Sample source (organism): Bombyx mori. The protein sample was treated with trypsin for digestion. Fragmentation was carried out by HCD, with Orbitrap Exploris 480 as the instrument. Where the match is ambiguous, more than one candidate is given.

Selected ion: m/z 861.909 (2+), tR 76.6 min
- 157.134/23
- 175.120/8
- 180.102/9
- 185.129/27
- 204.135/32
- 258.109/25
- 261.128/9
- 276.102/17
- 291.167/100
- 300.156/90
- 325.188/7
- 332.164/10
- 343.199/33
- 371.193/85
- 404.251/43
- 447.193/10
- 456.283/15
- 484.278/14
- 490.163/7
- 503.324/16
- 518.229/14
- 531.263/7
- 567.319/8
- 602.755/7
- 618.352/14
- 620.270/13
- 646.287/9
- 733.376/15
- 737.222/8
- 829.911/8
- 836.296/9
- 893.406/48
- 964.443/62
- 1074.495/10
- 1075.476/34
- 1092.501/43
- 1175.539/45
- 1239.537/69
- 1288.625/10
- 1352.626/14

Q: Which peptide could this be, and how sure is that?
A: IADAIM(ox)QAC(cam)DDVISGK
Confidence in the match: secure

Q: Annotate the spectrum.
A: 157.134 [a2] | 185.129 [b2] | 204.135 [y2] | 258.109 [internal ADA] | 261.128 [internal IM(ox)] | 276.102 [internal M(ox)Q] | 291.167 [y3] | 300.156 [b3] | 332.164 [internal AIM(ox)] | 343.199 [a4] | 371.193 [b4] | 404.251 [y4] | 447.193 [internal DAIM(ox)] | 456.283 [a5] | 484.278 [b5] | 490.163 [internal C(cam)DDV] | 503.324 [y5] | 567.319 [b6-CH4SO] | 618.352 [y6] | 620.270 [y11++] | 733.376 [y7] | 829.911 [precursor-CH4SO++] | 893.406 [y8] | 964.443 [y9] | 1074.495 [y10-H2O] | 1075.476 [y10-NH3] | 1092.501 [y10] | 1175.539 [y11-CH4SO] | 1239.537 [y11] | 1288.625 [y12-CH4SO] | 1352.626 [y12]

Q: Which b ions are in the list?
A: b2, b3, b4 and b5.

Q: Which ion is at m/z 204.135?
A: The annotation at m/z 204.135 is y2, which stands for the last 2 residues (GK), charge 1+.

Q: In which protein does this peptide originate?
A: fumarate hydratase (A0A8R2M2S2), residues 104 to 119; the same sequence is also encoded elsewhere (other genes: 2).